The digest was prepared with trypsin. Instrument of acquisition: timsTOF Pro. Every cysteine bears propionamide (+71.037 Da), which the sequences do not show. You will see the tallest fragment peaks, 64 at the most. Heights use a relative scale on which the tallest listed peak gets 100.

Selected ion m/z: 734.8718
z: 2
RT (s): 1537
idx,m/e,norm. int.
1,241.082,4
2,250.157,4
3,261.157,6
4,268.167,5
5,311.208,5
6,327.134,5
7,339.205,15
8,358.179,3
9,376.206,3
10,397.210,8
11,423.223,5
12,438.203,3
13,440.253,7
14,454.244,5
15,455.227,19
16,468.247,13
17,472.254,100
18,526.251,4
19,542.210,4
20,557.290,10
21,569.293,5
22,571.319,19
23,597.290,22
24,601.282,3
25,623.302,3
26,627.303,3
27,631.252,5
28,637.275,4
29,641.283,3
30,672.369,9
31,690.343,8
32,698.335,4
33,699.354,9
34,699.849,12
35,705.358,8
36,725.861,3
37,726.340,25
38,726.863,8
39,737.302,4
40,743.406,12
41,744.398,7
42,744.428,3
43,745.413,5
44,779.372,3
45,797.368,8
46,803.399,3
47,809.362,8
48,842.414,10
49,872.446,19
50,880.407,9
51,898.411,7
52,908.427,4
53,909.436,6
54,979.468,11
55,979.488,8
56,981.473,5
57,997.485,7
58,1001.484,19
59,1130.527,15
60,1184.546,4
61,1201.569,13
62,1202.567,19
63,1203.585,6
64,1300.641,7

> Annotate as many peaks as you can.
y2 +NK	261.16
y4 +PN	472.25
y5 +V	571.32
y6 +T	672.37
y7 +A	743.41
y8 +E	872.45
y9 +E	1001.48
y10 +E	1130.53
y11 +A	1201.57
y11^2	601.28
y12 +V	1300.64
y13^2 +P	699.35
b3 +APV	268.17
b4 +A	339.21
b5 +E	468.25
b6 +E	597.29
b7 +E	726.34
b8 +A	797.37
b9 +T	898.41
b10 +V	997.49
y3-NH3	358.18
y4-H2O	454.24
y4-NH3	455.23
y11-NH3	1184.55
y13-H2O^2	690.34
b3-H2O	250.16
b8-H2O	779.37
b9-H2O	880.41
b10-H2O	979.47
a4	311.21
a5	440.25
a6	569.29
a7	698.34
prec-H2O^2	725.86
PVAE internal	397.21
PVAEE internal	526.25
y13^2 iso1	699.85
y11 iso1	1202.57

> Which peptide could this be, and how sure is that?
APVAEEEATVPNNK
Probability correct: 99%

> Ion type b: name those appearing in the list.
b3, b4, b5, b6, b7, b8, b9 and b10.

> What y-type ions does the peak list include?
y2, y4, y5, y6, y7, y8, y9, y10, y11, y12 and y13.

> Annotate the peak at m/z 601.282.
The peak at m/z 601.282 is assigned to y11^2, which represents the last 11 residues (AEEEATVPNNK), charge 2+.

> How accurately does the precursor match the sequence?
Calculation gives m/z 734.8675, hence an error of +5.8 ppm.